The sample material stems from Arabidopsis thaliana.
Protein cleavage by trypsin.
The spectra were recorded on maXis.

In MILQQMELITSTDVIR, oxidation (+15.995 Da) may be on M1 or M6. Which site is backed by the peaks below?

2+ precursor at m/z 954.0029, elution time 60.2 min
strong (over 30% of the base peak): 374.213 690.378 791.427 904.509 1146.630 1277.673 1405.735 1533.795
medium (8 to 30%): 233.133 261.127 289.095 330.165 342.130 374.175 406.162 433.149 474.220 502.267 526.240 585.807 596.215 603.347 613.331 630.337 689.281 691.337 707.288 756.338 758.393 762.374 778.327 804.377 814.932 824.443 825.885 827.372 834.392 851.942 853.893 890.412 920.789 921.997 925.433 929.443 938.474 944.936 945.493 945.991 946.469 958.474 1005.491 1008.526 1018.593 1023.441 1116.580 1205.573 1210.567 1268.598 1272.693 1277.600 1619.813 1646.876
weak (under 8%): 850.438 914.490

The observation of b3 at 374.213, y11 at 1277.673 and y12 at 1405.735 is consistent with M1 and inconsistent with M6. The site of modification is M1; the peptide is M[+15.9949]ILQQMELITSTDVIR.

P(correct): 99%
Ions assigned: 233.133 is a2 | 261.127 is b2 | 374.175 is MEL internal | 374.213 is b3 | 502.267 is b4 | 603.347 is y5 | 690.378 is y6 | 758.393 is y13-H2O 2+ | 791.427 is y7 | 814.932 is y14-H2O 2+ | 890.412 is b7 | 904.509 is y8 | 945.493 is parent-NH3 2+ | 1116.580 is b9 | 1146.630 is y10 | 1277.673 is y11 | 1405.735 is y12 | 1533.795 is y13 | 1619.813 is b14 | 1646.876 is y14